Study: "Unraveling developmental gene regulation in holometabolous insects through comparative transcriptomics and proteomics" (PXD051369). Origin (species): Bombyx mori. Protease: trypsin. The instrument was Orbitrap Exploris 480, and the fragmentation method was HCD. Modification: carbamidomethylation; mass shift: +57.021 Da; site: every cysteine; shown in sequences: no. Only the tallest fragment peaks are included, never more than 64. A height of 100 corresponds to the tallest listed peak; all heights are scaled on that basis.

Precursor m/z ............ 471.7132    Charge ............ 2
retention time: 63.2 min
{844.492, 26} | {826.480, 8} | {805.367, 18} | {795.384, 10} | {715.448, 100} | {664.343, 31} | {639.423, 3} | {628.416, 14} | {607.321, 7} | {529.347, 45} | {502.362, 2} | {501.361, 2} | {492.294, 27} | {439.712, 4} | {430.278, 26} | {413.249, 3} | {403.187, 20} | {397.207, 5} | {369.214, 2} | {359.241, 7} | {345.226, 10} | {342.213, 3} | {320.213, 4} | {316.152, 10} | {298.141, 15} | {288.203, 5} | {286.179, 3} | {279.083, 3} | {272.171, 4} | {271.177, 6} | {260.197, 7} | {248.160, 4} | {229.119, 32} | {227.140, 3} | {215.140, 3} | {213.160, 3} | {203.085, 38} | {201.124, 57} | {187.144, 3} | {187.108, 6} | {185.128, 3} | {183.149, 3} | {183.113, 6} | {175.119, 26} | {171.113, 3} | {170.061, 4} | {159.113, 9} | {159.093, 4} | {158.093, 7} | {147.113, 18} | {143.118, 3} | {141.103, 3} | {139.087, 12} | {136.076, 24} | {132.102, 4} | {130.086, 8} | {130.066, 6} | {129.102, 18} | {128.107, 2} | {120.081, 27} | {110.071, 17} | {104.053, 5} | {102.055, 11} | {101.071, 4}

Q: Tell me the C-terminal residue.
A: That is arginine (R).

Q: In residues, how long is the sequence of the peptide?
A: Peptide length = 8 residues.

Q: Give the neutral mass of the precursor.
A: 941.412 Da, found by subtracting 1.00728 from the m/z and multiplying the difference by 2.

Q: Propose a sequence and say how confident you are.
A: M(ox)MGDFGLR - 98%

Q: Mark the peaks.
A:
175.119	y1
288.203	y2
345.226	y3
492.294	y4
607.321	y5
664.343	y6
795.384	y7
279.083	b2
158.093	y1-NH3
271.177	y2-NH3
439.712	precursor-CH4SO^2+
104.053	immonium M
120.081	immonium F